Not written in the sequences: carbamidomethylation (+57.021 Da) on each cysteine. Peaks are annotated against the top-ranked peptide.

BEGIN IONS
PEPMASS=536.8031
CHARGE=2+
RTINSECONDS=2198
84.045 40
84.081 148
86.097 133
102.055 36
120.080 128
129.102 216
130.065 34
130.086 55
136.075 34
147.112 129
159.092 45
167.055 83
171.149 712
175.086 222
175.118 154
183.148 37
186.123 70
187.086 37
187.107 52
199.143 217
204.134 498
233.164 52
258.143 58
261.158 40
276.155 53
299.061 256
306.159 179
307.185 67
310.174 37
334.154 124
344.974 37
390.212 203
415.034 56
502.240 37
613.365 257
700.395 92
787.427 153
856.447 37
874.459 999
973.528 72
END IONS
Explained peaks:
175.118	y1 +R
613.365	y5
307.185	y5++
700.395	y6 +S
787.427	y7 +S
874.459	y8 +S
973.528	y9 +V
199.143	b2 +VV
856.447	y8-H2O
171.149	a2
187.107	internal VS
84.045	Imm-E-H2O
86.097	Imm-L/I
102.055	Imm-E
Candidate peptides: {"VVSSSPIVER": 0.99}
Chemical formula: C46H81N13O16 | Mass error: -0.7 ppm | Bond coverage: 6 of 9 | Measured neutral mass: 1071.592 Da

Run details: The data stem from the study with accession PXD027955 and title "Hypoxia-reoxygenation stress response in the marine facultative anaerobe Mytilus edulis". Sample origin: Mytilus edulis. Conditions of this sample: material: digestive gland mitochondria; extract: phosphoprotein enrichment; treatment: hypoxia-reoxygenation (10 min anoxia, 15 min reoxygenation). Enzyme used for proteolysis: trypsin. Spectrometer: Q Exactive.